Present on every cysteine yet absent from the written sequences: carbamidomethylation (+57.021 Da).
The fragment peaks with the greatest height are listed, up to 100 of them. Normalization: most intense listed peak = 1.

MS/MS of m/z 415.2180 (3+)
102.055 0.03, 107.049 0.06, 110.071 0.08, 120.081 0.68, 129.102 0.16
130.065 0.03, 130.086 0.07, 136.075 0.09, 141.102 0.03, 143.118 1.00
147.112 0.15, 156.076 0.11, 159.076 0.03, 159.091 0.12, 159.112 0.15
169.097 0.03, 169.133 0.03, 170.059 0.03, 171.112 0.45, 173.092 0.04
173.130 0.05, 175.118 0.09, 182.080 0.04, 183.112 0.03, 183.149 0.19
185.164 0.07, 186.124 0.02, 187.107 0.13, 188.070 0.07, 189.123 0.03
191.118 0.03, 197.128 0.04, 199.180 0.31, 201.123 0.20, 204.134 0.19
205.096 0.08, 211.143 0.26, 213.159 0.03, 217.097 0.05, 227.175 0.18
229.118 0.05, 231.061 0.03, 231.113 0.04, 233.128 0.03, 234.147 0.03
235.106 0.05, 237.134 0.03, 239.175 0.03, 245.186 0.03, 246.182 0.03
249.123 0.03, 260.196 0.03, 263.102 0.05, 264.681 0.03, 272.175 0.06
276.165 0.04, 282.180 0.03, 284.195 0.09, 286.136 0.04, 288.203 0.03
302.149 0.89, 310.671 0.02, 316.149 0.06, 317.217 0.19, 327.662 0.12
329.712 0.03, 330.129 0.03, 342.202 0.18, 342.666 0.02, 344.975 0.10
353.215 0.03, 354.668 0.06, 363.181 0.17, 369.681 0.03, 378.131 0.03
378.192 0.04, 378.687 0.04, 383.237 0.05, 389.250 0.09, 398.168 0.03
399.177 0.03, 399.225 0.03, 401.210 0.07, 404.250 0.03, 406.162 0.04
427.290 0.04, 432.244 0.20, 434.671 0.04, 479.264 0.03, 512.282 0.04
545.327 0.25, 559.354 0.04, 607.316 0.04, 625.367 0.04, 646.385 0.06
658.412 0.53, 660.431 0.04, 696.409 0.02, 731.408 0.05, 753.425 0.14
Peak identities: imm E 102.055; imm H 110.071; imm F 120.081; y_1-H2O 129.102; y_1-NH3 130.086; y_1 147.112; a_2 235.106; y_2 246.182; b_2 263.102; b_3 378.131; y_3 383.237; y_4 512.282; y_5 625.367; y_6 696.409; y_7 753.425
Candidate: FDDIGALEHVK (90%)
Modifications: none
Error: +6.2 ppm
Explained intensity: 16%
Observed mass: 1242.632 Da
Residues the ladder does not order: F1-D2

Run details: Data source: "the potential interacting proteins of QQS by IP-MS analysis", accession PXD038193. The sample was obtained from Arabidopsis thaliana. Sample conditions: material: anthers; time: flower stage 12-15; genotype: QQS overexpression (35S:QQS-GFP); extract: anti-GFP immunoprecipitation. Peptides were produced with trypsin as the protease. Spectra from LTQ, fragmentation method HCD.